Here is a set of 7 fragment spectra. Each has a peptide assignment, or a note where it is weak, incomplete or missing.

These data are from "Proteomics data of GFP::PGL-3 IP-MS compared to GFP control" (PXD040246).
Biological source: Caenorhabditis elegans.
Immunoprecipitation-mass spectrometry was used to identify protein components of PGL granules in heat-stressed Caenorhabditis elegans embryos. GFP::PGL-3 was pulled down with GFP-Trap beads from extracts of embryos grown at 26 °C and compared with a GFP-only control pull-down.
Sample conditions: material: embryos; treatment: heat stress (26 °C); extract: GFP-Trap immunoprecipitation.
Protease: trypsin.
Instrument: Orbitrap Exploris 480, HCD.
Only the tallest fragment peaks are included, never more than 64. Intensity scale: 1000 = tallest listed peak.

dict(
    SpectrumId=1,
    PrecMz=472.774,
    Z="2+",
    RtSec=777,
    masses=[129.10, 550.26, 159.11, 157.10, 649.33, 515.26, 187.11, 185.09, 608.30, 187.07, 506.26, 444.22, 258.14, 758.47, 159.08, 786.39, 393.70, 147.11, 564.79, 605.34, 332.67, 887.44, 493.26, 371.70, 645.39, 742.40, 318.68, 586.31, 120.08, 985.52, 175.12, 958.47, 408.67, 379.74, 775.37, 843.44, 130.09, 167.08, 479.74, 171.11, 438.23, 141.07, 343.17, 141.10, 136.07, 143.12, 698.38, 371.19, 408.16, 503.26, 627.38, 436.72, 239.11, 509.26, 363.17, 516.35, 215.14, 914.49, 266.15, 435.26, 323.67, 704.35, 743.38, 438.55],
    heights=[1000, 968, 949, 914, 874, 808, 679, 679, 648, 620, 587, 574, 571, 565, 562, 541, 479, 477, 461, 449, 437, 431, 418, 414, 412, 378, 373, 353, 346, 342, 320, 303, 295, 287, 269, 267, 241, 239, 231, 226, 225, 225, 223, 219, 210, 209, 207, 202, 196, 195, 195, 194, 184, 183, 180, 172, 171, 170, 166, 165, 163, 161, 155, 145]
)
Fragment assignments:
129.10  y1-H2O
130.09  y1-NH3
147.11  y1
159.08  a2
187.07  b2
379.74  y6++
435.26  y7-H2O++
516.35  y4
627.38  y5-H2O
645.39  y5
758.47  y6
Rank 1: GELEQIKK 70%; or something unlisted 30%

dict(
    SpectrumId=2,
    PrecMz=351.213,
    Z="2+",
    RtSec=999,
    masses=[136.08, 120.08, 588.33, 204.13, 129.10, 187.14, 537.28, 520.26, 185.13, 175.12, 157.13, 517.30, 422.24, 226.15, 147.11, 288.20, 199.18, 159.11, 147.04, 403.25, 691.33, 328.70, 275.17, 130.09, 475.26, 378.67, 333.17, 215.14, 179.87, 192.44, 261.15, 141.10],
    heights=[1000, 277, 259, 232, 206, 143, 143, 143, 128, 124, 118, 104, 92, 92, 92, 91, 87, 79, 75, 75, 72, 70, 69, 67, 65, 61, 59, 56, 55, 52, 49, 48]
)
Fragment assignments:
129.10  y1-H2O
130.09  y1-NH3
147.11  y1
157.13  a2
185.13  b2
204.13  y2
333.17  y3
517.30  y5
588.33  y6
Rank 1: IALAEGK 85%; or something unlisted 15%
Modified residues: none | Elemental formula: C31H56N8O10 | Protein: SH3 domain-containing GRB2-like protein (dnbp-1, G5ECK4)

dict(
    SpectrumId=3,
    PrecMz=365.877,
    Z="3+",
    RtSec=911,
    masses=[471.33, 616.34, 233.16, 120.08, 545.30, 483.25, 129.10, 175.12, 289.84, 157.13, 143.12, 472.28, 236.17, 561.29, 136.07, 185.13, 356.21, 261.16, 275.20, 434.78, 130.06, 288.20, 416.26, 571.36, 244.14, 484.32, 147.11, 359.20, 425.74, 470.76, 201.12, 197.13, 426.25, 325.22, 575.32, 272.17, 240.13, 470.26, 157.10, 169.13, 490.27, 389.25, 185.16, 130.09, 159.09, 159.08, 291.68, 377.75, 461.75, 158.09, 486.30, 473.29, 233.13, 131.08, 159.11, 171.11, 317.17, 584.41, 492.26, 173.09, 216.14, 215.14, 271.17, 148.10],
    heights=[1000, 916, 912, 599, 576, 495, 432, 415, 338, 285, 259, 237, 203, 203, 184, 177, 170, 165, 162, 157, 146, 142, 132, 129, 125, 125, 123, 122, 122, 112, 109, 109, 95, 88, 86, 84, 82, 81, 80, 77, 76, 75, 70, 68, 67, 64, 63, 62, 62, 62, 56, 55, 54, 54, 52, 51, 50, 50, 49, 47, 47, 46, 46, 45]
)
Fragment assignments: no ion series assigned
Rank 1: not identified

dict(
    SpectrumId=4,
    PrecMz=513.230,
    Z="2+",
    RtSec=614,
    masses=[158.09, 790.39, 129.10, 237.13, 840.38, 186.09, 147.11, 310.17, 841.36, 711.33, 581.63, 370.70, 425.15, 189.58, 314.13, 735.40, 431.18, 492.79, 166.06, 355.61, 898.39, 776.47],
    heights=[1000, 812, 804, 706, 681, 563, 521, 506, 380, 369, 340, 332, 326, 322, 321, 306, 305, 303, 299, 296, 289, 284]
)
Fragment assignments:
129.10  y1-H2O
147.11  y1
158.09  a2
186.09  b2
310.17  y2
711.33  y6
840.38  y7
Rank 1: NAESNAEYK 85%; or something unlisted 15%
Modified residues: none | Elemental formula: C42H64N12O18 | Protein: Large ribosomal subunit protein uL22 (rpl-17, Q9BL19)

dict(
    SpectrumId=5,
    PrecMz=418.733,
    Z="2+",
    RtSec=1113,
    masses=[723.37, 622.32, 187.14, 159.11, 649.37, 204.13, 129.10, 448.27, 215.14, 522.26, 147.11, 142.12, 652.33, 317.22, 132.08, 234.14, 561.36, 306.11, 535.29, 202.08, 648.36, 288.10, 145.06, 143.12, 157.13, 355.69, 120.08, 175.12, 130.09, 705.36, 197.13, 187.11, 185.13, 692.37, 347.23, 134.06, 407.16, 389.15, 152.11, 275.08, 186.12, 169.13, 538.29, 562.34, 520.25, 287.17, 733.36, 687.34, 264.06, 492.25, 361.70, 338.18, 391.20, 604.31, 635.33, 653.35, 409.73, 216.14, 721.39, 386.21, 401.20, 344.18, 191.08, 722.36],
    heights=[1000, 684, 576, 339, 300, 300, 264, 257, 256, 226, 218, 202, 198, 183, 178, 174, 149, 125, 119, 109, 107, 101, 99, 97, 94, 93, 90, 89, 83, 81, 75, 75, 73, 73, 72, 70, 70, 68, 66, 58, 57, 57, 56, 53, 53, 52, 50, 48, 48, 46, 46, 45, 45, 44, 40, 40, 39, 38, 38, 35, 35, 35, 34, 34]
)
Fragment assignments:
129.10  y1-H2O
130.09  y1-NH3
147.11  y1
186.12  y2-H2O
187.11  y2-NH3
187.14  a2
197.13  b2-H2O
204.13  y2
215.14  b2
288.10  SSM-H2O internal
306.11  SSM internal
317.22  y3
407.16  TSSM internal
409.73  p-H2O++
535.29  y5
604.31  y6-H2O
622.32  y6
705.36  y7-H2O
723.37  y7
Rank 1: ITSSMIGK 95%
Modified residues: none | Elemental formula: C35H65N9O12S | Protein: Translation initiation factor eIF2B subunit epsilon (eif-2bepsilon, Q18994)

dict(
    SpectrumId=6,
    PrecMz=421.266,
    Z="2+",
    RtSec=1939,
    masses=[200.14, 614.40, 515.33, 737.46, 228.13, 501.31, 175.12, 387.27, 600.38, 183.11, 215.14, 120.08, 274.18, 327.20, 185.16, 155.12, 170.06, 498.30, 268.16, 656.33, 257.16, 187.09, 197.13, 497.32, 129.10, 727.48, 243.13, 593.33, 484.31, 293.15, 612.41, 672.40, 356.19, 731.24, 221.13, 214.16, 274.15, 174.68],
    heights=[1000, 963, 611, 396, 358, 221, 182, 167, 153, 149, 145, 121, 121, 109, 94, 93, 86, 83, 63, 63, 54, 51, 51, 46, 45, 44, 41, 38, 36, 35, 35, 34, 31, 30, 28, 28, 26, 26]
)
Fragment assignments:
175.12  y1
200.14  a2
228.13  b2
257.16  y2-NH3
274.18  y2
327.20  b3
387.27  y3
497.32  y4-H2O
498.30  y4-NH3
515.33  y4
614.40  y5
727.48  y6
Rank 1: NLVQIVR 98%
Modified residues: none | Elemental formula: C37H68N12O10 | Protein: Pre-mRNA-splicing factor CWC22 homolog (let-858, Q17336)

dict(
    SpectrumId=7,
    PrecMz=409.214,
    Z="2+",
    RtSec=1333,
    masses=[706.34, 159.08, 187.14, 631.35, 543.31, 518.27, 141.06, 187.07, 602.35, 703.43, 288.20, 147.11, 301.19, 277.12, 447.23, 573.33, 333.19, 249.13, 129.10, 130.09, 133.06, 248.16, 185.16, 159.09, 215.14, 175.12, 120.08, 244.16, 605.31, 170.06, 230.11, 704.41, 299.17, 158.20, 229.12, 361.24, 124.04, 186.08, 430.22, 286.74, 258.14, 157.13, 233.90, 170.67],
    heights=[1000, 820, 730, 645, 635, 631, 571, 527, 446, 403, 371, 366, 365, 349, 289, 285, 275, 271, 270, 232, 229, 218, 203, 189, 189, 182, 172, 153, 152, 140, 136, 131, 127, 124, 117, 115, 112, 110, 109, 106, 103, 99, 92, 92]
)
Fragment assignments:
129.10  y1-H2O
130.09  y1-NH3
147.11  y1
159.08  a2
159.09  immonium W
187.07  b2
299.17  IAN internal
333.19  y2
447.23  y3
518.27  y4
631.35  y5
Rank 1: GEIANWK 90%
Modified residues: none | Elemental formula: C37H56N10O11 | Protein: REST corepressor rcor-1 (rcor-1, Q95Y41)